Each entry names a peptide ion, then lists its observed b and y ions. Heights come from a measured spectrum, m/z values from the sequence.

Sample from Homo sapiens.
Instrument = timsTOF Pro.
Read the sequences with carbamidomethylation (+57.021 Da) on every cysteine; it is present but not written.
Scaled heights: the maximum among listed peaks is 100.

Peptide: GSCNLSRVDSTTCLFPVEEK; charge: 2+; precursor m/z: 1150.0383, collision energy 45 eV
1) 405.198 <54> "y3"
2) 532.218 <100> "b5"
3) 601.319 <77> "y5"
4) 619.250 <68> "b6"
5) 748.388 <44> "y6"
6) 861.472 <50> "y7"
7) 1310.630 <42> "y11"

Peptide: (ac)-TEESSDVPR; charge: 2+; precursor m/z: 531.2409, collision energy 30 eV
1) 272.172 <35> "y2"
2) 371.240 <50> "y3"
3) 402.151 <42> "b3"
4) 486.267 <58> "y4"
5) 489.183 <54> "b4"
6) 573.299 <54> "y5"
7) 660.331 <100> "y6"
8) 789.374 <38> "y7"
9) 918.416 <65> "y8"

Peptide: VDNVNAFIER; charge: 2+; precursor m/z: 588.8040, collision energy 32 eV
1) 304.162 <50> "y2"
2) 329.146 <66> "b3"
3) 417.246 <70> "y3"
4) 564.314 <87> "y4"
5) 613.294 <61> "b6"
6) 635.351 <49> "y5"
7) 749.394 <81> "y6"
8) 760.362 <26> "b7"
9) 848.462 <100> "y7"
10) 873.446 <30> "b8"
11) 962.505 <87> "y8"
12) 1077.532 <40> "y9"

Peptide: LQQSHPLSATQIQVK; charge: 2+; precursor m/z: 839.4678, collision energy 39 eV
1) 370.208 <94> "b3"
2) 374.240 <74> "y3"
3) 457.241 <88> "b4"
4) 594.299 <60> "b5"
5) 691.352 <100> "b6"
6) 716.430 <65> "y6"
7) 804.436 <58> "b7"
8) 874.499 <61> "y8"
9) 962.505 <67> "b9"
10) 987.583 <30> "y9"
11) 1084.636 <73> "y10"
12) 1191.612 <18> "b11"
13) 1304.696 <53> "b12"
14) 1308.727 <43> "y12"
15) 1436.786 <41> "y13"